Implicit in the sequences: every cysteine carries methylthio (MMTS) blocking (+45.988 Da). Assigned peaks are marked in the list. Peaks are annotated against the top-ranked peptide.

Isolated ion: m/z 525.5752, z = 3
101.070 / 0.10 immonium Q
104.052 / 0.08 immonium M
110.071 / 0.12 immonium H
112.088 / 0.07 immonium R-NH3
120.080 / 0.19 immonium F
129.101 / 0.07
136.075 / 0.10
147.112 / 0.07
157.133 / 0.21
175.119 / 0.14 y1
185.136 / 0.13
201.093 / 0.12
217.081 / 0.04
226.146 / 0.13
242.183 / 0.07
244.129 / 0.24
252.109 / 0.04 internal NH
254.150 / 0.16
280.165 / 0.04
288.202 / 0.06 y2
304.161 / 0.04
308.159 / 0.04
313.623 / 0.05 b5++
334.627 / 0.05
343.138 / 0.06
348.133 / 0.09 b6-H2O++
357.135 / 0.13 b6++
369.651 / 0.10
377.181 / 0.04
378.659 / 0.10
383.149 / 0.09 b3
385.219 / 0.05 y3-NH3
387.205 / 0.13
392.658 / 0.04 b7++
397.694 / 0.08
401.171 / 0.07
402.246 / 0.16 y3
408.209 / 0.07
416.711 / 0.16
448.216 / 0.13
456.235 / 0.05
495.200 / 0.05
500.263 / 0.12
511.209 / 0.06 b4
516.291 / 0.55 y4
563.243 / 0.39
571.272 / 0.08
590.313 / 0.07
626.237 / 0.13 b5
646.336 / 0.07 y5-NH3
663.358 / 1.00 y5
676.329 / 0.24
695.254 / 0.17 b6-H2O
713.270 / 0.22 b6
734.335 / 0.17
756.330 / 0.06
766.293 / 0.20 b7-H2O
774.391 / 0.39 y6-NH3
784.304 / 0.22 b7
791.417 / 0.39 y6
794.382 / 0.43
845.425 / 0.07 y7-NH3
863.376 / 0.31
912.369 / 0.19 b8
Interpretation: MNHQDSAQFNNIR (0.99)
Elemental formula: C64H99N23O22S | Calculated mass: 1573.7056 Da | Explained intensity: 54% | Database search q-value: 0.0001 | Source protein: Uncharacterized protein (POCTA_138.1.T0120057, A0A8S1SJP5) | Protein positions: 5364-5376 | Measured neutral mass: 1573.704 Da | Order not shown by the fragments: M1-H3

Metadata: The protease here was trypsin. Spectrometer: LTQ Orbitrap Elite.